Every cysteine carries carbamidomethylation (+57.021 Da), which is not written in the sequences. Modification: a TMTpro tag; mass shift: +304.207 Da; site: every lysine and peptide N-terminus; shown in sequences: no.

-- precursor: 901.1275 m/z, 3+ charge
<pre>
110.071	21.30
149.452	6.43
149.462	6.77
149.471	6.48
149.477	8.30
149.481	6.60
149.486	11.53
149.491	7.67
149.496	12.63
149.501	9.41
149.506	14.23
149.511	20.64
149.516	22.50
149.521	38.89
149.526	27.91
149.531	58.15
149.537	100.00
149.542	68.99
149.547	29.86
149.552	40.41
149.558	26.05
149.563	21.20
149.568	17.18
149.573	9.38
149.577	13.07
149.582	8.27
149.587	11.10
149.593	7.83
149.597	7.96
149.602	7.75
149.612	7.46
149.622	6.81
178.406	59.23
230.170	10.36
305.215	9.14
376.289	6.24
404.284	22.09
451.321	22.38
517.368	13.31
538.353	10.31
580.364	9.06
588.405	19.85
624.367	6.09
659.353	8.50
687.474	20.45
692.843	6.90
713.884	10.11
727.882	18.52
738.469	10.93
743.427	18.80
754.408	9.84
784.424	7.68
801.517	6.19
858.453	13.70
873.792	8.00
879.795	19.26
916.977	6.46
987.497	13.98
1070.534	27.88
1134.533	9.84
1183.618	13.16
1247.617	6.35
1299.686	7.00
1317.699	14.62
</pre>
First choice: no peptide assigned

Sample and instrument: Sampled organism(s): Homo sapiens. The proteins underwent trypsin digestion. Fragmentation: HCD; instrument: Orbitrap Fusion Lumos.